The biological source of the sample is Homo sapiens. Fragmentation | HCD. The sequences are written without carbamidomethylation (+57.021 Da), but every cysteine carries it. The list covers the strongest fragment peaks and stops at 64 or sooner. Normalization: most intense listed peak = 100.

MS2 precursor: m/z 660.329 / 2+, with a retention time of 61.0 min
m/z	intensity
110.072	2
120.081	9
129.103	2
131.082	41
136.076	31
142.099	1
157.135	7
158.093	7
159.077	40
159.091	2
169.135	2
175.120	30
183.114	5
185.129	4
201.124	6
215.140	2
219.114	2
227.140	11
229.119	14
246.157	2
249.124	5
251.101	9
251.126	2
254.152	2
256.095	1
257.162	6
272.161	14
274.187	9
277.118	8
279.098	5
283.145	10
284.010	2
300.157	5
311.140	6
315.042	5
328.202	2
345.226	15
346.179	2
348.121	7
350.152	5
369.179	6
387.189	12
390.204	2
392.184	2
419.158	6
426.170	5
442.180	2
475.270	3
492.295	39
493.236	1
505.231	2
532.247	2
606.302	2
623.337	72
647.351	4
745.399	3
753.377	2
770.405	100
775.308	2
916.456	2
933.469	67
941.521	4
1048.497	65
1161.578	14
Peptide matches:
* SALDYFMFAVR	very high, 99%
From protein: Opioid growth factor receptor (OGFR, Q9NZT2); Protein positions: 252-262; Organism: Homo sapiens
Annotated peaks: {"175.120": "y1", "274.187": "y2", "345.226": "y3", "492.295": "y4", "623.337": "y5", "770.405": "y6", "933.469": "y7", "1048.497": "y8", "1161.578": "y9", "159.077": "b2", "272.161": "b3", "387.189": "b4", "158.093": "y1-NH3", "257.162": "y2-NH3", "328.202": "y3-NH3", "475.270": "y4-NH3", "753.377": "y6-NH3", "254.152": "b3-H2O", "369.179": "b4-H2O", "532.247": "b5-H2O", "131.082": "a2", "157.135": "int AL-CO", "185.129": "int AL", "201.124": "int LD-CO", "219.114": "int FA", "229.119": "int LD", "279.098": "int DY", "283.145": "int YF-CO", "300.157": "int ALD", "311.140": "int YF", "350.152": "int MFA", "392.184": "int LDY", "426.170": "int DYF", "442.180": "int YFM", "120.081": "immonium F", "136.076": "immonium Y"}